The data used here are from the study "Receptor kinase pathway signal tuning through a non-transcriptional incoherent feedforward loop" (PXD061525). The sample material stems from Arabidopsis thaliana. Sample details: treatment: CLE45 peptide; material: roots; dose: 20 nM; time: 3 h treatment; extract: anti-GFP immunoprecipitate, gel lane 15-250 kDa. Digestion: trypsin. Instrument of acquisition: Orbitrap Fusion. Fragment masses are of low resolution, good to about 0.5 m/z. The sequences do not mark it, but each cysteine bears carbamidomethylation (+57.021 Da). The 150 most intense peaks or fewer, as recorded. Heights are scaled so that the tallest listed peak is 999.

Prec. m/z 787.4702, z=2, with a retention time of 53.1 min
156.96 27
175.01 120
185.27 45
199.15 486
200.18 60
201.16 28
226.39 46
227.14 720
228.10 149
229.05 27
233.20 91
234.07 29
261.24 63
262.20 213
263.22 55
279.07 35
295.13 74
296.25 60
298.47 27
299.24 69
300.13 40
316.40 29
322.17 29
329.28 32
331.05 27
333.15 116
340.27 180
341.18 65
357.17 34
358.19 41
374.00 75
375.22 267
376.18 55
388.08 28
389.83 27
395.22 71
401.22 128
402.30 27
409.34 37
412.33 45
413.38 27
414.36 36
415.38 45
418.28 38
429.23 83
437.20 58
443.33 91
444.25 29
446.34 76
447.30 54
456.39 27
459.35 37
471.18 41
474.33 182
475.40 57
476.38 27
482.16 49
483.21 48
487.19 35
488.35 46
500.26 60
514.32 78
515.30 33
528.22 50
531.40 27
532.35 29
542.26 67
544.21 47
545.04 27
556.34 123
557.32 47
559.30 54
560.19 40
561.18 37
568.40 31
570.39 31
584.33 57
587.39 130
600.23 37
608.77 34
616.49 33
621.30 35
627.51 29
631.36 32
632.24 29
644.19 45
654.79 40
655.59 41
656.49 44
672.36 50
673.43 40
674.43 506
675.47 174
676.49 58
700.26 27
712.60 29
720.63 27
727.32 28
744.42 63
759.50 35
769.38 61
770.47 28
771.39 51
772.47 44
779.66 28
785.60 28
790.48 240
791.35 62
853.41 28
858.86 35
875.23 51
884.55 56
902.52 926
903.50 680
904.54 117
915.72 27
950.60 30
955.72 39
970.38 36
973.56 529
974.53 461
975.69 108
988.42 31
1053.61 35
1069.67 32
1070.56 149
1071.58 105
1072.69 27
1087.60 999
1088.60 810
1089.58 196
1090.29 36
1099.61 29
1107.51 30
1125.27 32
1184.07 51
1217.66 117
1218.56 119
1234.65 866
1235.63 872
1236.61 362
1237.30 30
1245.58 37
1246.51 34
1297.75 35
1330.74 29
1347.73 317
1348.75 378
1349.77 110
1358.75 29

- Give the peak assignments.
  1087.60 (y(10)+) | 902.52 (y(8)+) | 1234.65 (y(11)+) | 1088.60 (y(10)+ 13C) | 227.14 (b(2)+) | 903.50 (y(8)+ 13C) | 973.56 (y(9)+) | 674.43 (y(6)+) | 199.15 (a(2)+) | 1347.73 (y(12)+) | 375.22 (y(3)+) | 262.20 (y(2)+) | 474.33 (y(4)+) | 340.27 (b(3)+) | 675.47 (y(6)+ 13C) | 1070.56 (y(10)-NH3+) | 587.39 (y(5)+) | 175.01 (y(1)+) | 1217.66 (y(11)-NH3+) | 1071.58 (y(10)-NH3+ 13C) | 584.33 (b(5)-NH3+) | 475.40 (y(4)+ 13C) | 884.55 (y(8)-H2O+) | 376.18 (y(3)+ 13C) | 771.39 (y(7)-H2O+) | 672.36 (b(6)+) | 358.19 (y(3)-NH3+) | 459.35 (a(4)+) | 357.17 (y(3)-H2O+) | 570.39 (y(5)-NH3+) | 1330.74 (y(12)-NH3+) | 322.17 (b(3)-H2O+)

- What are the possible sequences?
  LLLFNALDSIVISR
Reliability: 99%

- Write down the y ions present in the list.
  y1, y2, y3, y4, y5, y6, y8, y9, y10, y11 and y12.

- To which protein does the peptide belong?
  RanBP2-type domain-containing protein (At1g48570, A0A178W414), residues 182 to 195 (not unique: other genes encoding it, 2).